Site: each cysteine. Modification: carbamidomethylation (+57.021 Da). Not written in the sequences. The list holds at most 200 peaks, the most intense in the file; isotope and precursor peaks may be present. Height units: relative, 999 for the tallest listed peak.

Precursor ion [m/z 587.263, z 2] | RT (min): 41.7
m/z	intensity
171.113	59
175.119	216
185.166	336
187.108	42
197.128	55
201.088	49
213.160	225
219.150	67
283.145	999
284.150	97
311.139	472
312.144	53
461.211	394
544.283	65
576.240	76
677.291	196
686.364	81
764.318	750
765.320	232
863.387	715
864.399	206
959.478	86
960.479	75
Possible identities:
- YFVSTDGGGDR (high)
Modifications: none; Elemental formula: C50H72N14O19; Calculated mass: 1172.5098 Da; Bonds covered: 6 of 10; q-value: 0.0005
Fragment ions: 175.119 -> y1 | 187.108 -> int(VS) | 283.145 -> a2 | 284.150 -> a2 isotope | 311.139 -> b2 | 312.144 -> b2 isotope | 461.211 -> y5 | 576.240 -> y6 | 677.291 -> y7 | 764.318 -> y8 | 765.320 -> y8 isotope | 863.387 -> y9

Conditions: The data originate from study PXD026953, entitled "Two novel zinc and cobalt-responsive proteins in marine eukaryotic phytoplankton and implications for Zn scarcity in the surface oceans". The study asks how marine diatoms respond at the proteome level to scarce zinc and cobalt, and identifies two Zn/Co responsive proteins (ZCRP-A and ZCRP-B). In this dataset, Thalassiosira pseudonana cultures grown with added zinc (no cobalt) or with a range of added cobalt (no zinc) were analysed by label-free global proteomics. The sample: organism: Thalassiosira pseudonana; strain: CCMP1335; material: whole cells; treatment: cobalt added (no zinc); time: log phase; medium: EDTA-buffered trace metal seawater medium. The sample was digested using trypsin. Acquired on Q Exactive.